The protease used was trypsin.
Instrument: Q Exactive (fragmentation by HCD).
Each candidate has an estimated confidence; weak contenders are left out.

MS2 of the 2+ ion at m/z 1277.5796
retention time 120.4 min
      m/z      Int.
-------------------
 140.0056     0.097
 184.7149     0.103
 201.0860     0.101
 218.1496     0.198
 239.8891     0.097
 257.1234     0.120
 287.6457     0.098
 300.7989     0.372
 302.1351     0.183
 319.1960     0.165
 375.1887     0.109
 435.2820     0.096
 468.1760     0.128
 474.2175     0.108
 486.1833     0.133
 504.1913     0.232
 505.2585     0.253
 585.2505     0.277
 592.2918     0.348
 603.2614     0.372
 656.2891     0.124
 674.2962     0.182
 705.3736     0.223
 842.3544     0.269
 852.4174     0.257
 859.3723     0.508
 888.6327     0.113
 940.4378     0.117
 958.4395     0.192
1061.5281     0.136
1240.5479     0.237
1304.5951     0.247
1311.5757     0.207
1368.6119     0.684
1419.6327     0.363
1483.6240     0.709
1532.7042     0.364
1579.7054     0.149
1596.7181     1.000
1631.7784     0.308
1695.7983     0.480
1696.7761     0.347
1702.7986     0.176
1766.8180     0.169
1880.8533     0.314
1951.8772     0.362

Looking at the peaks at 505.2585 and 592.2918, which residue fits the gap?
They sit 87.0333 apart, and that matches serine (S) (residue mass 87.0320).

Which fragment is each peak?
1596.7181 [y15], 1483.6240 [y14], 1368.6119 [y13], 859.3723 [b9], 1695.7983 [y16], 603.2614 [b6], 1419.6327 [y14-CH4SO], 1951.8772 [y19], 592.2918 [y6], 1880.8533 [y18], 1631.7784 [y16-CH4SO], 585.2505 [b6-H2O], 842.3544 [b9-NH3], 852.4174 [y8], 505.2585 [y5], 1240.5479 [y11], 504.1913 [b5], 705.3736 [y7], 1311.5757 [y12], 218.1496 [y2], 958.4395 [b10], 302.1351 [b3], 674.2962 [b7], 1766.8180 [y17], 319.1960 [y3], 1579.7054 [y15-NH3], 1061.5281 [y10-CH4SO], 486.1833 [b5-H2O], 656.2891 [y12²⁺], 257.1234 [internal ANA], 940.4378 [b10-H2O], 201.0860 [b2]

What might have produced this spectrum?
{"AETSDVANAVLDGADC[+57.0215]IM[+15.9949]LSGETAK": "probable, 90%"}

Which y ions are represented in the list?
y2, y3, y5, y6, y7, y8, y11, y12, y13, y14, y15, y16, y17, y18 and y19.

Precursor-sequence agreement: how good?
The error is -5.0 ppm, given a calculated m/z of 1277.5860.

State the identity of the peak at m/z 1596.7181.
m/z 1596.7181 = y15; the last 15 residues (LDGADCIMLSGETAK), charge 1+.